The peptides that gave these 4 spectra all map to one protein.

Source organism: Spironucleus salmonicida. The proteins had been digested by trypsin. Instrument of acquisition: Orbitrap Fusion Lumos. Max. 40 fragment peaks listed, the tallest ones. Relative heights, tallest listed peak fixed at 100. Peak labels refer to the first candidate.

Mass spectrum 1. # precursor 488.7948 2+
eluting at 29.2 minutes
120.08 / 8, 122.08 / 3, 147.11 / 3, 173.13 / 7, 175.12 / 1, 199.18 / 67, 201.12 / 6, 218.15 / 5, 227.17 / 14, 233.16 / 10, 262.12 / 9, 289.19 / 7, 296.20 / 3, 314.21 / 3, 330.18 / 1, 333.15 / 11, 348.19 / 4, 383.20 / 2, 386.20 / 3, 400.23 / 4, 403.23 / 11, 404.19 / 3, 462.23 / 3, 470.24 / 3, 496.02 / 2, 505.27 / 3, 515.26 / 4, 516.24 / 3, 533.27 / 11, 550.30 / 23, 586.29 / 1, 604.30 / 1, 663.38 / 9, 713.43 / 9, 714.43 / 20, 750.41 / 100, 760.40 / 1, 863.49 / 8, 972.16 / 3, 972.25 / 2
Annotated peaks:
* 147.11 = y1+ +K
* 218.15 = y2+ +A
* 289.19 = y3+ +A
* 403.23 = y4+ +N
* 550.30 = y5+ +F
* 663.38 = y6+ +I
* 750.41 = y7+ +S
* 863.49 = y8+ +I
* 227.17 = b2+ +LI
* 314.21 = b3+ +S
* 201.12 = y2-NH3+
* 386.20 = y4-NH3+
* 533.27 = y5-NH3+
* 296.20 = b3-H2O+
* 199.18 = a2+
* 262.12 = int(FN)
* 330.18 = int(SIF-H2O)
* 333.15 = int(FNA)
* 348.19 = int(SIF)
* 404.19 = int(FNAA)
* 462.23 = int(SIFN)
* 120.08 = imm. F
Leading candidate: LISIFNAAK
Probability correct: 99%

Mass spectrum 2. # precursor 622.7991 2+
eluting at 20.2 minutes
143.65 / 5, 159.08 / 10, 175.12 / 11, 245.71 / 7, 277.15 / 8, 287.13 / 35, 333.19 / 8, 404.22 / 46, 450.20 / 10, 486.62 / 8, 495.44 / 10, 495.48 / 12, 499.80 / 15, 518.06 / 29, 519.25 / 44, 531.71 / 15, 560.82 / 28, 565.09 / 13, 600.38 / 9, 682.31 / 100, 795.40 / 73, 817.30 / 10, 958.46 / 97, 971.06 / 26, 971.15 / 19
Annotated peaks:
* 175.12 = y1+ +R
* 333.19 = y3+ +SA
* 404.22 = y4+ +A
* 519.25 = y5+ +D
* 682.31 = y6+ +Y
* 795.40 = y7+ +L
* 958.46 = y8+ +Y
* 159.08 = b2+ +TG
* 287.13 = b3+ +Q
* 450.20 = b4+ +Y
* 277.15 = int(YL)
Leading candidate: TGQYLYDASAR
Probability correct: 99%

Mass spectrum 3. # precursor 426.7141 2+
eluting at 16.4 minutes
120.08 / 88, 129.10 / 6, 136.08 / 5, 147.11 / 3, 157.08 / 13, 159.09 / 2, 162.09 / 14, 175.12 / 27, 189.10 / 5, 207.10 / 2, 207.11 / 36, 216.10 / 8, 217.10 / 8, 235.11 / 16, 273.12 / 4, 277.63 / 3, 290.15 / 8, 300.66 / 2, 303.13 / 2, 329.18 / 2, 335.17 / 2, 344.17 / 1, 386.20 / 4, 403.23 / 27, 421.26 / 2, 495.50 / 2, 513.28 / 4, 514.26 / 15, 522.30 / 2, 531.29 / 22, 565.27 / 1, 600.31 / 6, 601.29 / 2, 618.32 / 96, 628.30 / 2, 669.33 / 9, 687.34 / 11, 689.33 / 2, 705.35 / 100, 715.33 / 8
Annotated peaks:
* 175.12 = y1+ +R
* 290.15 = y2+ +D
* 403.23 = y3+ +I
* 531.29 = y4+ +Q
* 618.32 = y5+ +S
* 705.35 = y6+ +S
* 235.11 = b2+ +FS
* 273.12 = y2-NH3+
* 386.20 = y3-NH3+
* 513.28 = y4-H2O+
* 514.26 = y4-NH3+
* 600.31 = y5-H2O+
* 601.29 = y5-NH3+
* 300.66 = y5-H2O++
* 687.34 = y6-H2O+
* 344.17 = y6-H2O++
* 217.10 = b2-H2O+
* 207.11 = a2+
* 216.10 = int(SQ)
* 303.13 = int(SSQ)
* 329.18 = int(SQI)
* 120.08 = imm. F
Leading candidate: FSSQIDR
Probability correct: 99%

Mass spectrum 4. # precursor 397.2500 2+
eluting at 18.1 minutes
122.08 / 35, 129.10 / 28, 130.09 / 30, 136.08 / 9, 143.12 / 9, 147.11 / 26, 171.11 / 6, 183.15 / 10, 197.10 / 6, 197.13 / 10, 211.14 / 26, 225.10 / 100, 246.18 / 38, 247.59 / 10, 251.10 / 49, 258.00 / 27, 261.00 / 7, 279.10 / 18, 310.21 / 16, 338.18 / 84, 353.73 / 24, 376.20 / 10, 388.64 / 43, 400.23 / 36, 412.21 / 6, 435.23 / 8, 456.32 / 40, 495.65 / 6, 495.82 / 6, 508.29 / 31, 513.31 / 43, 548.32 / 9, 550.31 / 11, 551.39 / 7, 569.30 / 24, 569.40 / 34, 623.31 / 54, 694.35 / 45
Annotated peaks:
* 147.11 = y1+ +K
* 246.18 = y2+ +V
* 456.32 = y4+ +PI
* 569.40 = y5+ +I
* 353.73 = y6++ +H
* 225.10 = b2+ +SH
* 338.18 = b3+ +I
* 435.23 = b4+ +P
* 548.32 = b5+ +I
* 129.10 = y1-H2O+
* 130.09 = y1-NH3+
* 197.10 = a2+
* 183.15 = int(IP-CO)
* 211.14 = int(IP)
* 310.21 = int(PIV)
Leading candidate: SHIPIVK
Probability correct: 99%

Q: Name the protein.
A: DNA-directed RNA polymerase subunit (SS50377_14760, V6LKV8).

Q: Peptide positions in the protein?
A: FSSQIDR (366-372), SHIPIVK (1058-1064), LISIFNAAK (1143-1151), TGQYLYDASAR (1433-1443).

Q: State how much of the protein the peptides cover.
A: 34 out of 1477 residues (2%).